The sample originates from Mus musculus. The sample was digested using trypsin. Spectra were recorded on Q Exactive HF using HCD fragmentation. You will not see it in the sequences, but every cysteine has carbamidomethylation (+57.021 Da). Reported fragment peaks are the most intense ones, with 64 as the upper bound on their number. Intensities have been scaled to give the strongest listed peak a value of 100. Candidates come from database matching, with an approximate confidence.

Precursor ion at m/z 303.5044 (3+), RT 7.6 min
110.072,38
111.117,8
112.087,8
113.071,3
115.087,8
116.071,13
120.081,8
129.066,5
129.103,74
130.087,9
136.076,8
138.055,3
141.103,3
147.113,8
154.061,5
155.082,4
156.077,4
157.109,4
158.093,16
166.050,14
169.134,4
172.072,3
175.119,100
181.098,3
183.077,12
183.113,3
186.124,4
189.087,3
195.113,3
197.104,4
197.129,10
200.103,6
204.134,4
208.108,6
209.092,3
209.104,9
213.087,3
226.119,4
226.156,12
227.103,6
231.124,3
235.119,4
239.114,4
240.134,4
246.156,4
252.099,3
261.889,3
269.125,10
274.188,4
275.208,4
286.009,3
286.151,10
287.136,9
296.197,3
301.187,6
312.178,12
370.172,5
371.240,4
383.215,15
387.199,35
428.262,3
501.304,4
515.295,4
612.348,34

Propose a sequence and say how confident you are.
AQPPKPDR [confident, 99%]

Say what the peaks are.
Imm-R-NH3 at 112.087, y1-H2O at 157.109, y1-NH3 at 158.093, y1 at 175.119, b2-NH3 at 183.077, b2 at 200.103, y3-NH3 at 370.172, y3 at 387.199, y4 at 515.295, y5 at 612.348

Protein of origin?
NHS-like protein 3 (Nhsl3, A2A7S8), residues 547 to 554.

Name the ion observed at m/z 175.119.
At m/z 175.119 the ion is y1, which denotes the last residue (R), charge 1+.